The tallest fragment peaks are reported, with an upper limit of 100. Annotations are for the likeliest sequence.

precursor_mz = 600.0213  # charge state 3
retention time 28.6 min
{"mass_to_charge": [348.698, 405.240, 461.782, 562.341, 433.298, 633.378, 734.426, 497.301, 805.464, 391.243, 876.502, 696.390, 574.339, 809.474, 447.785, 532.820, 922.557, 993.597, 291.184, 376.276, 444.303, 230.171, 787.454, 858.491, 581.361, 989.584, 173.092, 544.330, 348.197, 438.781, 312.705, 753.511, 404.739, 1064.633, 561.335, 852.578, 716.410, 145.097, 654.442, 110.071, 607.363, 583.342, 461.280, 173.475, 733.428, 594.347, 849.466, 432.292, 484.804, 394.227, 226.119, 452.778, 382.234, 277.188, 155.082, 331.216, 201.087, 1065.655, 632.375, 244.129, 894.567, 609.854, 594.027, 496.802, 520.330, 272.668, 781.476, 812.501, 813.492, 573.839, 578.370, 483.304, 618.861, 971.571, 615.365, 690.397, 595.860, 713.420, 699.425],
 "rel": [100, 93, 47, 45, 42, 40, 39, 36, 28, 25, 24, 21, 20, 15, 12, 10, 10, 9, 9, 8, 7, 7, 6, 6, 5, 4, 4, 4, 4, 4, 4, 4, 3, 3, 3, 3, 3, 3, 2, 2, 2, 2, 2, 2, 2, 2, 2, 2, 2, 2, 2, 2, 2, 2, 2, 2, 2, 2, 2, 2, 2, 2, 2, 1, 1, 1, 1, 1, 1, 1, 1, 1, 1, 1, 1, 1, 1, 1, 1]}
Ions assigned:
376.276  y_1 +K[TMT6plex]
433.298  y_2 +G
562.341  y_3 +E
633.378  y_4 +A
734.426  y_5 +T
805.464  y_6 +A
876.502  y_7 +A
989.584  y_8 +L
331.216  b_1 +[TMT6plex]-T
444.303  b_2 +L
581.361  b_3 +H
291.184  b_3++
696.390  b_4 +D
348.698  b_4++
809.474  b_5 +L
405.240  b_5++
922.557  b_6 +L
461.782  b_6++
993.597  b_7 +A
497.301  b_7++
1064.633  b_8 +A
532.820  b_8++
583.342  b_9++ +T
618.861  b_10++ +A
544.330  y_3-H2O
272.668  y_3-H2O++
615.365  y_4-H2O
716.410  y_5-H2O
787.454  y_6-H2O
394.227  y_6-H2O++
858.491  y_7-H2O
971.571  y_8-H2O
452.778  b_6-H2O++
574.339  b_9-H2O++
609.854  b_10-H2O++
781.476  a_5
894.567  a_6
594.347  prec-NH3+++
145.097  int(AT-CO)
155.082  int(AT-H2O)
173.092  int(AT)
201.087  int(AE)
226.119  int(AAT-H2O)
244.129  int(AAT)
110.071  imm H
230.171  whole tag
Interpretation: [TMT6plex]-TLHDLLAATAEGK[TMT6plex] [confident, 99%]
Elemental formula: C74[13C]8H138N18[15N]2O24
Matched intensity: 87%
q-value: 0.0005
Source protein: Elongation factor 3 (CHLRE_04g222700v5, A8ISZ1)
Location: 352-364
Observed mass: 1797.042 Da
Residues whose order the peaks leave open: none
Likely co-fragmented peptide: [TMT6plex]-LPTIVVVGGQSSGK[TMT6plex] (3+), giving y_3 520.330, y_4 607.363, b_4 654.442, b_5 753.511, y_7 849.466, b_6 852.578

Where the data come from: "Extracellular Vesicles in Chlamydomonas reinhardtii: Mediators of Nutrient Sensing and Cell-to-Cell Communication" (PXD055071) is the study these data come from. This sample is of Chlamydomonas reinhardtii origin. Conditions of this sample: material: extracellular vesicles from culture medium. The enzyme used for digestion was trypsin. Setup: Orbitrap Fusion, HCD.